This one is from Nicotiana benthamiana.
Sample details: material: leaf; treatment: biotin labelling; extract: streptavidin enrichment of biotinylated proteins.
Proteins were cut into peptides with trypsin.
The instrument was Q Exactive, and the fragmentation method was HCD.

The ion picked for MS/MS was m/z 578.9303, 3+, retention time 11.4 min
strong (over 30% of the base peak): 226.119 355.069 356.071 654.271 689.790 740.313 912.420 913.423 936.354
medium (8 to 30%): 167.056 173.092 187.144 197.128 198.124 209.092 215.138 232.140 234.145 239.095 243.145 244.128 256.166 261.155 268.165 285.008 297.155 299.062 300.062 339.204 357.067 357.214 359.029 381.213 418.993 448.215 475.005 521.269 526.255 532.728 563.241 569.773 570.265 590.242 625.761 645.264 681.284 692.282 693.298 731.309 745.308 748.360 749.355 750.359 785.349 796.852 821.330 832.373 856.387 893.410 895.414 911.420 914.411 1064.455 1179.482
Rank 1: AALTAGADKDEEDSEGR (prob. 99%)
PTMs: none | Elemental formula: C68H111N21O32 | Calculated mass: 1733.7704 Da | Backbone bonds with an ion: 14 of 16 | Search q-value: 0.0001 | Observed mass: 1733.769 Da | Order taken from the database: S14-E15, G16-R17
What each peak is:
mz,ion
173.092,internal TA
187.144,internal LT-CO
197.128,internal LT-H2O
215.138,internal LT
232.140,y2
244.128,internal DK
256.166,b3
339.204,b4-H2O
357.214,b4
448.215,y4
532.728,y9^2
563.241,y5
590.242,y10^2
625.761,y11^2
645.264,y12-H2O^2
654.271,y12^2
689.790,y13^2
692.282,y6
731.309,y14-H2O^2
740.313,y14^2
796.852,y15^2
821.330,y7
832.373,y16^2
936.354,y8
1064.455,y9
1179.482,y10